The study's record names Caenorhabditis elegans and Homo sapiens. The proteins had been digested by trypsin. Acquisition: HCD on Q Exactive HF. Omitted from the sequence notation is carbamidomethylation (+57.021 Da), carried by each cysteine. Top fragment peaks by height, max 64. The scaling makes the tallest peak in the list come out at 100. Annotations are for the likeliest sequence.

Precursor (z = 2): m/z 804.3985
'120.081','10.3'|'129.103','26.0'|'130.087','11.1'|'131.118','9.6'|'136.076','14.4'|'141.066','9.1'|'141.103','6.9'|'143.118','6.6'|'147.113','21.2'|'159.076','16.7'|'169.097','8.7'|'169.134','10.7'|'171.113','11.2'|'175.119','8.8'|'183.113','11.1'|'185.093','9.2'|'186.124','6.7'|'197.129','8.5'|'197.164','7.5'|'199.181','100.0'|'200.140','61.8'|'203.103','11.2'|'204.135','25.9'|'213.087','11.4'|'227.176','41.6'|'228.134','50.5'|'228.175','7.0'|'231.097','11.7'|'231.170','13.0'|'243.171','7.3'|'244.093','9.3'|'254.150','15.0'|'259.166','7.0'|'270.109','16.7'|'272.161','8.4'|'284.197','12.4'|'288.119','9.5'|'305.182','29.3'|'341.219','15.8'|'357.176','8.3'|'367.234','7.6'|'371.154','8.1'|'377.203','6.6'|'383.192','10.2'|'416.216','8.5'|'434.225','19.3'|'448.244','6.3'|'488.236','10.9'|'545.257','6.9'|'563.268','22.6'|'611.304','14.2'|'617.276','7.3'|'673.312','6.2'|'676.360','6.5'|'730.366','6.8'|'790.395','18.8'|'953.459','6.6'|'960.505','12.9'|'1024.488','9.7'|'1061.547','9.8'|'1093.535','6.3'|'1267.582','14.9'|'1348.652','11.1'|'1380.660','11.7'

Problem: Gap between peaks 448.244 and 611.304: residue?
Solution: Taking the difference yields 163.060, in agreement with tyrosine (Y), residue mass 163.063.

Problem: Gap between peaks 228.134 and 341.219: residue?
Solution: Measured gap 113.085 versus residue mass 113.084: a match to leucine or isoleucine (L/I).

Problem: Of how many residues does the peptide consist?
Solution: A total of 14 residues.

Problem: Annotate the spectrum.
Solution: 129.103: y1-18 | 130.087: y1-17 | 136.076: imm Y | 147.113: y1 | 200.140: a2 | 228.134: b2 | 341.219: b3 | 357.176: internal INE | 377.203: y3 | 448.244: y4 | 611.304: y5 | 953.459: y8 | 1024.488: y9 | 1267.582: y11 | 1380.660: y12

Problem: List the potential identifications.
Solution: NLINEANEVYATEK (prob. 99%)

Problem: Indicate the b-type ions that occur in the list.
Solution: b2 and b3.